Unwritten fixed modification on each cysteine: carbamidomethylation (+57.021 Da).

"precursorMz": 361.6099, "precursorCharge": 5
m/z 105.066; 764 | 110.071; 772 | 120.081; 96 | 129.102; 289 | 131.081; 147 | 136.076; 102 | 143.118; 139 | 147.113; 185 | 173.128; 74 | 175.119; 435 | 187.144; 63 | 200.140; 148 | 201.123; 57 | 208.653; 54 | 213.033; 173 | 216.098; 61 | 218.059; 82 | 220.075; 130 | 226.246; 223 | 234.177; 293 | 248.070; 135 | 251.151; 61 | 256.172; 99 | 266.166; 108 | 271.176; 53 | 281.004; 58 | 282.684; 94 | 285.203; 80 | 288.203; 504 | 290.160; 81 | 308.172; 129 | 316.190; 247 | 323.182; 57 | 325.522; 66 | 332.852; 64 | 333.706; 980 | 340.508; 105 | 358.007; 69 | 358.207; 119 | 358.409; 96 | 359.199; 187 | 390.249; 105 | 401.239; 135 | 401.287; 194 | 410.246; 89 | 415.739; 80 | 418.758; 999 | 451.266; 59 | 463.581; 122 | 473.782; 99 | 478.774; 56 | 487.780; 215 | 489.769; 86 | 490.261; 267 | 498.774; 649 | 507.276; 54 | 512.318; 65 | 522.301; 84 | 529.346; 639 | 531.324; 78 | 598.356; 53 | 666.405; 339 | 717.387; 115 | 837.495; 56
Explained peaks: 175.12: y(1) +R, 288.20: y(2) +L, 208.65: y(3)^2+ +K, 531.32: y(4) +D, 266.17: y(4)^2+, 717.39: y(6) +GE, 359.20: y(6)^2+, 415.74: y(7)^2+ +L, 323.18: y(8)^3+ +H, 507.28: y(13)^3+, 285.20: b(2) +RK, 837.50: b(7), 487.78: b(8)^2+ +H, 325.52: b(8)^3+, 463.58: b(12)^3+, 271.18: y(2)-17, 200.14: y(3)-17^2+, 410.25: b(7)-18^2+, 478.77: b(8)-18^2+, 358.01: parent-18^5+, 358.21: parent-17^5+, 308.17: HLG internal, 110.07: imm. H, 358.41: parent-17^5+ iso1
Rank 1: RKPLNIDHLGEDKLR
Confidence: almost certain
Calculated mass: 1803.0115 Da | Error: +0.9 ppm | Protein's organism: Homo sapiens | Measured neutral mass: 1803.013 Da | Order taken from the database: R1-K2, P3-D7, G10-E11

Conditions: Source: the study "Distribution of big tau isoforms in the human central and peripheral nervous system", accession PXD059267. In terms of species, the sample is from Homo sapiens. The protein sample was treated with trypsin for digestion. Instrument used: Orbitrap Exploris 480. Fragmentation used: HCD.